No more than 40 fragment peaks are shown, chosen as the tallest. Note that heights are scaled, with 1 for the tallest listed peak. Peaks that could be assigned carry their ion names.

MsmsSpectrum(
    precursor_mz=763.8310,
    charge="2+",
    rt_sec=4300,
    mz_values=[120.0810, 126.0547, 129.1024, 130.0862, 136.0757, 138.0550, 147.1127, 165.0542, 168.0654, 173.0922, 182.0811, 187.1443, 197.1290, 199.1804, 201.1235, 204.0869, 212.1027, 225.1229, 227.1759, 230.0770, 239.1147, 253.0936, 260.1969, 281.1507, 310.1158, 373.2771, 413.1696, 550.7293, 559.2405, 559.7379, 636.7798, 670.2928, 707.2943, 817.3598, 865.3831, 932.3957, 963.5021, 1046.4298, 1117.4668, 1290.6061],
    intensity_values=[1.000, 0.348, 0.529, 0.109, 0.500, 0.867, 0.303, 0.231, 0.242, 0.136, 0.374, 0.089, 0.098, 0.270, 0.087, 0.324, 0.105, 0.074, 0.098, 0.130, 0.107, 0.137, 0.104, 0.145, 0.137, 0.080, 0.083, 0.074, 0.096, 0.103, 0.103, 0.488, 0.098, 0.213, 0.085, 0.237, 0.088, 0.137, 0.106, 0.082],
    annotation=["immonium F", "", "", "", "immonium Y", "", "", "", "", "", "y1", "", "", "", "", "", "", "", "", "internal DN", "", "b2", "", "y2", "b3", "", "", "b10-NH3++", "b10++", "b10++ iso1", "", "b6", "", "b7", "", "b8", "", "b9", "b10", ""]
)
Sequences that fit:
* DHGVNFFDNAEVY (99%)
Mods: none
Elemental formula: C69H91N17O23
Mass error: +0.0 ppm
Explained intensity: 45%
Bond coverage: 9 of 12
Order not shown by the fragments: D1-H2, V4-F6

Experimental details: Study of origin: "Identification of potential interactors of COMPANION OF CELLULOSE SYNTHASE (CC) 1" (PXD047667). The sample analysed here came from Arabidopsis thaliana. Recorded for this sample: material: seedlings; time: 10 days growth; medium: liquid half-strength Murashige and Skoog with 1% sucrose; extract: microsomal fraction, anti-GFP immunoprecipitation. The enzyme used for digestion was trypsin. The mass spectrometer used was Q Exactive HF, with HCD as the fragmentation method.